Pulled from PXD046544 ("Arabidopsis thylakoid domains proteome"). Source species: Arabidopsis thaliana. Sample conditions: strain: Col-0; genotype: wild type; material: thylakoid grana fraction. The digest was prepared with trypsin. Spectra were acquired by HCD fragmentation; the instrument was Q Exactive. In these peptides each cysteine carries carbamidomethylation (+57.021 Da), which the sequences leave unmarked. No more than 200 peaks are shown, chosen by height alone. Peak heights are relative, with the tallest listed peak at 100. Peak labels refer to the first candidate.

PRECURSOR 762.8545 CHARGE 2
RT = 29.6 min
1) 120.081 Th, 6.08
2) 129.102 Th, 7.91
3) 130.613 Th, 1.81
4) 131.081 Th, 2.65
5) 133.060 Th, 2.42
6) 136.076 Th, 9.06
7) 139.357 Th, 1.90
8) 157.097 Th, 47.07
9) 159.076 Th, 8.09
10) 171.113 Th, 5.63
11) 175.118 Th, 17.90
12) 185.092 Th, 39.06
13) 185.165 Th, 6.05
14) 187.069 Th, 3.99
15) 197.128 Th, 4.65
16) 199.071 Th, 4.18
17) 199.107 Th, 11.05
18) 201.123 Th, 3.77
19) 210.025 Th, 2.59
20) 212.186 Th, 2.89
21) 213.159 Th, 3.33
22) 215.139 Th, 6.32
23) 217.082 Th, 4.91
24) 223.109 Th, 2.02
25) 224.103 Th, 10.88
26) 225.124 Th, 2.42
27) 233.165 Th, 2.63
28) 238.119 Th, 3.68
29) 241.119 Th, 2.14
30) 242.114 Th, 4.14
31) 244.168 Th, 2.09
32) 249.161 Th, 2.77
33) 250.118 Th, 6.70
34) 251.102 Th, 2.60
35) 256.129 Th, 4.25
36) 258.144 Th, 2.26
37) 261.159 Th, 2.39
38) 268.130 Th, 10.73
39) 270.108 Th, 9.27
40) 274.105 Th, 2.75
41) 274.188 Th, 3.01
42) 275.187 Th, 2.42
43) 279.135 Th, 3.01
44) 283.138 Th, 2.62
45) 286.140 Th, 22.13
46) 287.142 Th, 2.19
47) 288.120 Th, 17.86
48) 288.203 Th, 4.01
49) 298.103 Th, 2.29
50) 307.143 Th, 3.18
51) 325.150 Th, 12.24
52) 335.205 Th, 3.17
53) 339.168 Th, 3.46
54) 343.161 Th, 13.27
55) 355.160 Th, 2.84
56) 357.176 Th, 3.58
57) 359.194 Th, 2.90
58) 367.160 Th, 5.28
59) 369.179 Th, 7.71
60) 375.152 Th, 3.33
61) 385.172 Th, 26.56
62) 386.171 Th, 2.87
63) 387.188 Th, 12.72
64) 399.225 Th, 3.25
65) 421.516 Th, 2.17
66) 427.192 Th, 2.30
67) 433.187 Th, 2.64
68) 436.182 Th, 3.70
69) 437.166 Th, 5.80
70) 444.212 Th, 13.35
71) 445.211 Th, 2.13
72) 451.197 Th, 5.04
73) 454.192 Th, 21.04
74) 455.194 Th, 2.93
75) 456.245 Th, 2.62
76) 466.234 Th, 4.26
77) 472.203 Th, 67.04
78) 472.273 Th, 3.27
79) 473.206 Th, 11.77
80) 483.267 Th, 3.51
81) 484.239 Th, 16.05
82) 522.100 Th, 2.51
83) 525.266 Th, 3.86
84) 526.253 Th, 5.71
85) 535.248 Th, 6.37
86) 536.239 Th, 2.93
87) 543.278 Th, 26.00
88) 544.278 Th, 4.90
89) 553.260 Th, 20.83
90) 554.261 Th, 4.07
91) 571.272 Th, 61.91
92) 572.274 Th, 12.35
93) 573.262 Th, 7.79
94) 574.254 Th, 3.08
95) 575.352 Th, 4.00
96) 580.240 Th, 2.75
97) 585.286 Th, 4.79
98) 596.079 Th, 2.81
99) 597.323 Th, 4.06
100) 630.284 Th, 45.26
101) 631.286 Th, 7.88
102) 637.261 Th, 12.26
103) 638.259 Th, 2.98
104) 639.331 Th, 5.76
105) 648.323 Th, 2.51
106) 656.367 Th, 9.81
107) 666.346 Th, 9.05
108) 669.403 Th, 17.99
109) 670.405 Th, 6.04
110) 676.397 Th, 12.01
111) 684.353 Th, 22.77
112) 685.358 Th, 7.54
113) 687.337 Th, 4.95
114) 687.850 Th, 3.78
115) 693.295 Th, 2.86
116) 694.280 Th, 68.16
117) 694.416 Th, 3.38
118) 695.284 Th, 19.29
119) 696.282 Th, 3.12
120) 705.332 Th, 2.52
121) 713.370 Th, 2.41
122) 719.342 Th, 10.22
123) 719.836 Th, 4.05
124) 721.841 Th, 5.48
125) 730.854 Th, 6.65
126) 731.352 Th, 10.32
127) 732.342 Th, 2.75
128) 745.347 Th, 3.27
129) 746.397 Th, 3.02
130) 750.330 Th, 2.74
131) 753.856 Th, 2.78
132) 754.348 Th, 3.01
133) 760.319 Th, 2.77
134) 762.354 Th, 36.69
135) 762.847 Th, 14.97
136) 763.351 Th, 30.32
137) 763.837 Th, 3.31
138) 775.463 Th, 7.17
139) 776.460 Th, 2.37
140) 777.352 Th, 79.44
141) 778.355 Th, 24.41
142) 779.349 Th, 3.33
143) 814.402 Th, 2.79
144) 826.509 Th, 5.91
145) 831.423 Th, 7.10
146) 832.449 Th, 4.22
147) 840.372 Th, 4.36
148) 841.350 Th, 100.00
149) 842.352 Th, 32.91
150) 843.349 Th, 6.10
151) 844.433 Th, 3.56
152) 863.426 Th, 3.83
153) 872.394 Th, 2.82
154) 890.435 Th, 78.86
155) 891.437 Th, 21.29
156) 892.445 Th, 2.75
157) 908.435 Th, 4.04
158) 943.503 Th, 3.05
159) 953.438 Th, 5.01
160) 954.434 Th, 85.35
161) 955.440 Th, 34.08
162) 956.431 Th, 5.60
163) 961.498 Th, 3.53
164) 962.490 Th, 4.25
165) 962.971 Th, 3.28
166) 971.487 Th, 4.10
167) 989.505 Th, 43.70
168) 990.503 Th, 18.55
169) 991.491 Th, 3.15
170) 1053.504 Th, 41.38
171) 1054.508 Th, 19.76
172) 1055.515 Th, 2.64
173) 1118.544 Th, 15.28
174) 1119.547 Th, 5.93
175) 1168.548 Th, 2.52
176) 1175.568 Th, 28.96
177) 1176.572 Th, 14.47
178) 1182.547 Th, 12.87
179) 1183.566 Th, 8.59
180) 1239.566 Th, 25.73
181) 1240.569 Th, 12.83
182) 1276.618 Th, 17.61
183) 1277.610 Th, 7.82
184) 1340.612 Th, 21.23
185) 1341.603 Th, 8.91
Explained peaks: y1 175.118, y3 451.197, y4 580.240, y5 637.261, y6 694.280, y7 841.350, y8 954.434, y9 1053.504, y10 1182.547, y11 1239.566, y12 1340.612, y13(2+) 719.342, b2 185.092, b3 286.140, b4 343.161, b5 472.203, b6 571.272, b7 684.353, b8 831.423, y3-H2O 433.187, y5-CH4SO 573.262, y6-CH4SO 630.284, y7-CH4SO 777.352, y8-CH4SO 890.435, y9-CH4SO 989.505, y10-CH4SO 1118.544, y11-CH4SO 1175.568, y12-CH4SO 1276.618, y13-CH4SO(2+) 687.337, b3-H2O 268.130, b4-H2O 325.150, b5-H2O 454.192, b6-H2O 553.260, b7-H2O 666.346, a2 157.097, a3 258.144, a5 444.212, a6 543.278, precursor-CH4SO(2+) 730.854, precursor(2+) 762.847, TG-CO internal 131.081, TG internal 159.076, PT-CO internal 171.113, VI-CO internal 185.165, GE internal 187.069, PT internal 199.107, VI internal 213.159, IF-CO internal 233.165, PTG-H2O internal 238.119, PTG internal 256.129, IF internal 261.159, TGE-H2O internal 270.108, TGE internal 288.120, PTGE internal 385.172, TGEV internal 387.188, GEVI internal 399.225, PTGEV internal 484.239, PTGEVI internal 597.323, Imm-F 120.081, b3 iso1 287.142, PTGE internal iso1 386.171, b5-H2O iso1 455.194, b5 iso1 473.206, a6 iso1 544.278, b6-H2O iso1 554.261, b6 iso1 572.274, y6-CH4SO iso1 631.286, y5 iso1 638.259, b7 iso1 685.358, y6 iso1 695.284, y6 iso2 696.282, precursor-CH4SO(2+) iso1 731.352, y7-CH4SO iso1 778.355, y7 iso1 842.352, y7 iso2 843.349, y8-CH4SO iso1 891.437, y8-CH4SO iso2 892.445, y8 iso1 955.440, y9-CH4SO iso1 990.503, y9 iso1 1054.508, y9 iso2 1055.515, y10-CH4SO iso1 1119.547, y11-CH4SO iso1 1176.572, y11 iso1 1240.569, y12-CH4SO iso1 1277.610, y12 iso1 1341.603
Potential peptides:
- SPTGEVIFGGET(+27.99)M(+15.99)R, probability 0.90
Modifications: formylation on T12 and oxidation on M13
Monoisotopic mass: 1523.6926 Da
Error: +1.2 ppm
Share of listed intensity explained: 77%
Bonds covered: 12 of 13
Organism: Arabidopsis thaliana
Neutral mass: 1523.694 Da
Stretches of unproven order: T12-M13